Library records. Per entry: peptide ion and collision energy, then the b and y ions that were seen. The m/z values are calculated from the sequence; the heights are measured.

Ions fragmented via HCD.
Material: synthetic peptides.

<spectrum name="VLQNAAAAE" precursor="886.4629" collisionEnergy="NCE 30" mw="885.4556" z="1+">
<msms>
  <ion Mz="739.410" i="15" assignment="b8"/>
  <ion Mz="668.373" i="42" assignment="b7"/>
  <ion Mz="597.336" i="48" assignment="b6"/>
  <ion Mz="526.298" i="100" assignment="b5"/>
  <ion Mz="455.261" i="18" assignment="b4"/>
  <ion Mz="341.218" i="35" assignment="b3"/>
  <ion Mz="290.135" i="13" assignment="y3"/>
  <ion Mz="219.098" i="14" assignment="y2"/>
  <ion Mz="213.160" i="23" assignment="b2"/>
</msms>
</spectrum>

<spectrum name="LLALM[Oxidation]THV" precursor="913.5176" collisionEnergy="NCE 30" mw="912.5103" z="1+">
<msms>
  <ion Mz="796.439" i="40" assignment="b7"/>
  <ion Mz="687.349" i="37" assignment="y6"/>
  <ion Mz="616.312" i="25" assignment="y5"/>
  <ion Mz="503.228" i="40" assignment="y4"/>
  <ion Mz="356.193" i="74" assignment="y3"/>
  <ion Mz="298.213" i="42" assignment="b3"/>
  <ion Mz="255.145" i="100" assignment="y2"/>
  <ion Mz="227.175" i="17" assignment="b2"/>
</msms>
</spectrum>

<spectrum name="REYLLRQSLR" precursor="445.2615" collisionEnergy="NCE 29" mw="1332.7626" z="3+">
<msms>
  <ion Mz="675.382" i="20" assignment="b5"/>
  <ion Mz="589.338" i="100" assignment="y9++"/>
  <ion Mz="580.333" i="69" assignment="b9++"/>
  <ion Mz="562.298" i="83" assignment="b4"/>
  <ion Mz="524.817" i="62" assignment="y8++"/>
  <ion Mz="523.791" i="56" assignment="b8++"/>
  <ion Mz="503.294" i="60" assignment="y4"/>
  <ion Mz="480.275" i="14" assignment="b7++"/>
  <ion Mz="449.214" i="56" assignment="b3"/>
  <ion Mz="443.285" i="7" assignment="y7++"/>
  <ion Mz="416.245" i="36" assignment="b6++"/>
  <ion Mz="386.743" i="5" assignment="y6++"/>
  <ion Mz="375.235" i="29" assignment="y3"/>
  <ion Mz="330.201" i="3" assignment="y5++"/>
  <ion Mz="288.203" i="8" assignment="y2"/>
  <ion Mz="286.151" i="14" assignment="b2"/>
  <ion Mz="281.653" i="1" assignment="b4++"/>
  <ion Mz="252.150" i="2" assignment="y4++"/>
  <ion Mz="175.119" i="69" assignment="y1"/>
</msms>
</spectrum>

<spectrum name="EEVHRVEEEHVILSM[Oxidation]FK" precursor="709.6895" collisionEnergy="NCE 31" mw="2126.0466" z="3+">
<msms>
  <ion Mz="1274.576" i="3" assignment="b10"/>
  <ion Mz="1137.517" i="32" assignment="b9"/>
  <ion Mz="1008.474" i="14" assignment="b8"/>
  <ion Mz="990.978" i="3" assignment="b16++"/>
  <ion Mz="934.988" i="3" assignment="y15++"/>
  <ion Mz="917.444" i="7" assignment="b15++"/>
  <ion Mz="885.454" i="13" assignment="y14++"/>
  <ion Mz="879.432" i="10" assignment="b7"/>
  <ion Mz="853.485" i="31" assignment="y7"/>
  <ion Mz="843.926" i="6" assignment="b14++"/>
  <ion Mz="816.924" i="3" assignment="y13++"/>
  <ion Mz="800.410" i="12" assignment="b13++"/>
  <ion Mz="754.417" i="57" assignment="y6"/>
  <ion Mz="743.868" i="23" assignment="b12++"/>
  <ion Mz="687.326" i="51" assignment="b11++"/>
  <ion Mz="651.321" i="2" assignment="b5"/>
  <ion Mz="641.333" i="20" assignment="y5"/>
  <ion Mz="637.792" i="100" assignment="b10++"/>
  <ion Mz="624.818" i="2" assignment="y10++"/>
  <ion Mz="569.262" i="15" assignment="b9++"/>
  <ion Mz="528.249" i="14" assignment="y4"/>
  <ion Mz="504.741" i="2" assignment="b8++"/>
  <ion Mz="495.776" i="15" assignment="y8++"/>
  <ion Mz="495.220" i="2" assignment="b4"/>
  <ion Mz="441.217" i="2" assignment="y3"/>
  <ion Mz="294.181" i="12" assignment="y2"/>
  <ion Mz="259.092" i="9" assignment="b2"/>
  <ion Mz="147.113" i="15" assignment="y1"/>
</msms>
</spectrum>

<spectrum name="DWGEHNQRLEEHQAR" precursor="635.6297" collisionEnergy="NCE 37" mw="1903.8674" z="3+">
<msms>
  <ion Mz="895.427" i="1" assignment="y14++"/>
  <ion Mz="882.443" i="8" assignment="y7"/>
  <ion Mz="802.388" i="100" assignment="y13++"/>
  <ion Mz="773.877" i="11" assignment="y12++"/>
  <ion Mz="769.359" i="6" assignment="y6"/>
  <ion Mz="709.356" i="37" assignment="y11++"/>
  <ion Mz="640.826" i="28" assignment="y10++"/>
  <ion Mz="640.316" i="7" assignment="y5"/>
  <ion Mz="583.805" i="9" assignment="y9++"/>
  <ion Mz="519.776" i="3" assignment="y8++"/>
  <ion Mz="511.274" i="14" assignment="y4"/>
  <ion Mz="374.215" i="3" assignment="y3"/>
  <ion Mz="359.135" i="3" assignment="b3"/>
  <ion Mz="302.114" i="9" assignment="b2"/>
  <ion Mz="256.140" i="2" assignment="y4++"/>
  <ion Mz="246.156" i="1" assignment="y2"/>
  <ion Mz="175.119" i="12" assignment="y1"/>
</msms>
</spectrum>

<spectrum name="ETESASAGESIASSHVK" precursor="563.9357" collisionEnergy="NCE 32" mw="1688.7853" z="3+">
<msms>
  <ion Mz="1172.591" i="6" assignment="y12"/>
  <ion Mz="1085.559" i="9" assignment="y11"/>
  <ion Mz="1014.521" i="32" assignment="y10"/>
  <ion Mz="957.500" i="10" assignment="y9"/>
  <ion Mz="828.457" i="47" assignment="y8"/>
  <ion Mz="741.425" i="22" assignment="y7"/>
  <ion Mz="730.355" i="7" assignment="y15++"/>
  <ion Mz="665.833" i="15" assignment="y14++"/>
  <ion Mz="628.341" i="100" assignment="y6"/>
  <ion Mz="622.318" i="14" assignment="y13++"/>
  <ion Mz="586.799" i="30" assignment="y12++"/>
  <ion Mz="557.304" i="41" assignment="y5"/>
  <ion Mz="543.283" i="16" assignment="y11++"/>
  <ion Mz="507.764" i="19" assignment="y10++"/>
  <ion Mz="470.272" i="13" assignment="y4"/>
  <ion Mz="414.732" i="6" assignment="y8++"/>
  <ion Mz="383.240" i="8" assignment="y3"/>
  <ion Mz="371.216" i="4" assignment="y7++"/>
  <ion Mz="314.674" i="4" assignment="y6++"/>
  <ion Mz="279.156" i="2" assignment="y5++"/>
  <ion Mz="246.181" i="8" assignment="y2"/>
  <ion Mz="231.098" i="10" assignment="b2"/>
  <ion Mz="147.113" i="12" assignment="y1"/>
</msms>
</spectrum>

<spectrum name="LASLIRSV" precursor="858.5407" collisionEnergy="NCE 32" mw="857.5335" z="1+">
<msms>
  <ion Mz="745.457" i="5" assignment="y7"/>
  <ion Mz="741.462" i="37" assignment="b7"/>
  <ion Mz="674.420" i="11" assignment="y6"/>
  <ion Mz="654.430" i="100" assignment="b6"/>
  <ion Mz="587.388" i="7" assignment="y5"/>
  <ion Mz="498.329" i="24" assignment="b5"/>
  <ion Mz="474.303" i="13" assignment="y4"/>
  <ion Mz="385.245" i="98" assignment="b4"/>
  <ion Mz="361.219" i="27" assignment="y3"/>
  <ion Mz="272.160" i="72" assignment="b3"/>
  <ion Mz="185.128" i="19" assignment="b2"/>
</msms>
</spectrum>

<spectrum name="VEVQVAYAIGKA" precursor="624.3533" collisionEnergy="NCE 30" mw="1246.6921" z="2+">
<msms>
  <ion Mz="1148.631" i="6" assignment="y11"/>
  <ion Mz="1019.588" i="33" assignment="y10"/>
  <ion Mz="920.520" i="30" assignment="y9"/>
  <ion Mz="860.451" i="2" assignment="b8"/>
  <ion Mz="792.461" i="43" assignment="y8"/>
  <ion Mz="693.393" i="40" assignment="y7"/>
  <ion Mz="622.356" i="20" assignment="y6"/>
  <ion Mz="555.314" i="5" assignment="b5"/>
  <ion Mz="510.298" i="7" assignment="y10++"/>
  <ion Mz="460.764" i="2" assignment="y9++"/>
  <ion Mz="459.293" i="17" assignment="y5"/>
  <ion Mz="456.245" i="13" assignment="b4"/>
  <ion Mz="388.255" i="16" assignment="y4"/>
  <ion Mz="328.187" i="18" assignment="b3"/>
  <ion Mz="275.171" i="29" assignment="y3"/>
  <ion Mz="229.118" i="100" assignment="b2"/>
  <ion Mz="218.150" i="6" assignment="y2"/>
</msms>
</spectrum>

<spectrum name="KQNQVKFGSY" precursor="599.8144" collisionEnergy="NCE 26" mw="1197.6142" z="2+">
<msms>
  <ion Mz="1070.526" i="35" assignment="y9"/>
  <ion Mz="942.468" i="58" assignment="y8"/>
  <ion Mz="930.516" i="14" assignment="b8"/>
  <ion Mz="873.494" i="9" assignment="b7"/>
  <ion Mz="828.425" i="9" assignment="y7"/>
  <ion Mz="726.426" i="31" assignment="b6"/>
  <ion Mz="700.366" i="27" assignment="y6"/>
  <ion Mz="601.298" i="53" assignment="y5"/>
  <ion Mz="598.331" i="38" assignment="b5"/>
  <ion Mz="535.767" i="15" assignment="y9++"/>
  <ion Mz="509.277" i="30" assignment="b9++"/>
  <ion Mz="473.203" i="18" assignment="y4"/>
  <ion Mz="465.761" i="15" assignment="b8++"/>
  <ion Mz="437.251" i="13" assignment="b7++"/>
  <ion Mz="371.204" i="6" assignment="b3"/>
  <ion Mz="326.135" i="14" assignment="y3"/>
  <ion Mz="269.113" i="25" assignment="y2"/>
  <ion Mz="257.161" i="9" assignment="b2"/>
  <ion Mz="182.081" i="100" assignment="y1"/>
</msms>
</spectrum>

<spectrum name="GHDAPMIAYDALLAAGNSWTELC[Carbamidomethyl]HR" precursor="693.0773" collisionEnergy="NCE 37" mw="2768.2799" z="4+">
<msms>
  <ion Mz="1514.717" i="4" assignment="y13"/>
  <ion Mz="1401.633" i="20" assignment="y12"/>
  <ion Mz="1330.596" i="22" assignment="y11"/>
  <ion Mz="1259.559" i="37" assignment="y10"/>
  <ion Mz="1255.578" i="13" assignment="b12"/>
  <ion Mz="1202.537" i="12" assignment="y9"/>
  <ion Mz="1142.494" i="36" assignment="b11"/>
  <ion Mz="1088.494" i="39" assignment="y8"/>
  <ion Mz="1071.456" i="16" assignment="b10"/>
  <ion Mz="1001.462" i="51" assignment="y7"/>
  <ion Mz="956.429" i="7" assignment="b9"/>
  <ion Mz="841.404" i="4" assignment="b17++"/>
  <ion Mz="815.383" i="100" assignment="y6"/>
  <ion Mz="814.404" i="8" assignment="y14++"/>
  <ion Mz="793.366" i="86" assignment="b8"/>
  <ion Mz="757.862" i="18" assignment="y13++"/>
  <ion Mz="722.329" i="82" assignment="b7"/>
  <ion Mz="714.335" i="51" assignment="y5"/>
  <ion Mz="701.320" i="33" assignment="y12++"/>
  <ion Mz="665.802" i="26" assignment="y11++"/>
  <ion Mz="630.283" i="19" assignment="y10++"/>
  <ion Mz="609.245" i="85" assignment="b6"/>
  <ion Mz="601.772" i="9" assignment="y9++"/>
  <ion Mz="585.293" i="50" assignment="y4"/>
  <ion Mz="571.750" i="6" assignment="b11++"/>
  <ion Mz="544.751" i="10" assignment="y8++"/>
  <ion Mz="536.232" i="17" assignment="b10++"/>
  <ion Mz="501.235" i="7" assignment="y7++"/>
  <ion Mz="478.718" i="6" assignment="b9++"/>
  <ion Mz="478.204" i="12" assignment="b5"/>
  <ion Mz="472.209" i="47" assignment="y3"/>
  <ion Mz="397.187" i="21" assignment="b8++"/>
  <ion Mz="381.152" i="42" assignment="b4"/>
  <ion Mz="361.668" i="15" assignment="b7++"/>
  <ion Mz="312.178" i="25" assignment="y2"/>
  <ion Mz="310.115" i="23" assignment="b3"/>
  <ion Mz="305.126" i="3" assignment="b6++"/>
  <ion Mz="239.606" i="3" assignment="b5++"/>
  <ion Mz="195.088" i="11" assignment="b2"/>
  <ion Mz="175.119" i="37" assignment="y1"/>
</msms>
</spectrum>

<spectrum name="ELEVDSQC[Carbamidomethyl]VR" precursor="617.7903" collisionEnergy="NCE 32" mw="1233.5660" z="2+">
<msms>
  <ion Mz="1105.531" i="1" assignment="y9"/>
  <ion Mz="992.447" i="43" assignment="y8"/>
  <ion Mz="863.404" i="54" assignment="y7"/>
  <ion Mz="764.336" i="100" assignment="y6"/>
  <ion Mz="649.309" i="59" assignment="y5"/>
  <ion Mz="562.277" i="12" assignment="y4"/>
  <ion Mz="471.245" i="11" assignment="b4"/>
  <ion Mz="434.218" i="16" assignment="y3"/>
  <ion Mz="372.177" i="16" assignment="b3"/>
  <ion Mz="325.158" i="2" assignment="y5++"/>
  <ion Mz="274.187" i="6" assignment="y2"/>
  <ion Mz="243.134" i="31" assignment="b2"/>
  <ion Mz="175.119" i="16" assignment="y1"/>
</msms>
</spectrum>

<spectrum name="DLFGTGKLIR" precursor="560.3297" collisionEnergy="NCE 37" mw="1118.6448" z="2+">
<msms>
  <ion Mz="891.541" i="62" assignment="y8"/>
  <ion Mz="744.473" i="100" assignment="y7"/>
  <ion Mz="687.451" i="25" assignment="y6"/>
  <ion Mz="586.404" i="35" assignment="y5"/>
  <ion Mz="529.382" i="7" assignment="y4"/>
  <ion Mz="502.816" i="3" assignment="y9++"/>
  <ion Mz="446.274" i="40" assignment="y8++"/>
  <ion Mz="433.208" i="1" assignment="b4"/>
  <ion Mz="401.287" i="15" assignment="y3"/>
  <ion Mz="376.187" i="3" assignment="b3"/>
  <ion Mz="372.740" i="26" assignment="y7++"/>
  <ion Mz="344.229" i="12" assignment="y6++"/>
  <ion Mz="293.705" i="6" assignment="y5++"/>
  <ion Mz="288.203" i="7" assignment="y2"/>
  <ion Mz="229.118" i="41" assignment="b2"/>
  <ion Mz="175.119" i="22" assignment="y1"/>
</msms>
</spectrum>

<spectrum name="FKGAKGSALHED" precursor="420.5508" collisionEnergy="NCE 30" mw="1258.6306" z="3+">
<msms>
  <ion Mz="984.474" i="1" assignment="y10"/>
  <ion Mz="860.499" i="8" assignment="b9"/>
  <ion Mz="856.416" i="6" assignment="y8"/>
  <ion Mz="747.415" i="4" assignment="b8"/>
  <ion Mz="728.321" i="35" assignment="y7"/>
  <ion Mz="671.299" i="10" assignment="y6"/>
  <ion Mz="584.267" i="12" assignment="y5"/>
  <ion Mz="556.788" i="54" assignment="y11++"/>
  <ion Mz="513.230" i="10" assignment="y4"/>
  <ion Mz="499.283" i="17" assignment="b10++"/>
  <ion Mz="492.741" i="100" assignment="y10++"/>
  <ion Mz="464.230" i="6" assignment="y9++"/>
  <ion Mz="430.753" i="4" assignment="b9++"/>
  <ion Mz="428.712" i="26" assignment="y8++"/>
  <ion Mz="404.229" i="6" assignment="b4"/>
  <ion Mz="400.146" i="39" assignment="y3"/>
  <ion Mz="374.211" i="1" assignment="b8++"/>
  <ion Mz="336.153" i="3" assignment="y6++"/>
  <ion Mz="333.192" i="8" assignment="b3"/>
  <ion Mz="295.176" i="3" assignment="b6++"/>
  <ion Mz="292.637" i="1" assignment="y5++"/>
  <ion Mz="276.171" i="12" assignment="b2"/>
  <ion Mz="266.666" i="3" assignment="b5++"/>
  <ion Mz="263.087" i="8" assignment="y2"/>
  <ion Mz="134.045" i="44" assignment="y1"/>
</msms>
</spectrum>

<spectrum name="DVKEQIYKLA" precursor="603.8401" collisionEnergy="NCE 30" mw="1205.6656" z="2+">
<msms>
  <ion Mz="1004.541" i="44" assignment="b8"/>
  <ion Mz="992.578" i="21" assignment="y8"/>
  <ion Mz="876.446" i="74" assignment="b7"/>
  <ion Mz="864.483" i="37" assignment="y7"/>
  <ion Mz="735.440" i="15" assignment="y6"/>
  <ion Mz="713.383" i="86" assignment="b6"/>
  <ion Mz="607.381" i="8" assignment="y5"/>
  <ion Mz="600.299" i="36" assignment="b5"/>
  <ion Mz="559.316" i="92" assignment="b9++"/>
  <ion Mz="546.327" i="64" assignment="y9++"/>
  <ion Mz="502.774" i="10" assignment="b8++"/>
  <ion Mz="496.792" i="100" assignment="y8++"/>
  <ion Mz="494.297" i="32" assignment="y4"/>
  <ion Mz="472.240" i="29" assignment="b4"/>
  <ion Mz="343.198" i="15" assignment="b3"/>
  <ion Mz="331.234" i="45" assignment="y3"/>
  <ion Mz="215.103" i="21" assignment="b2"/>
  <ion Mz="203.139" i="69" assignment="y2"/>
</msms>
</spectrum>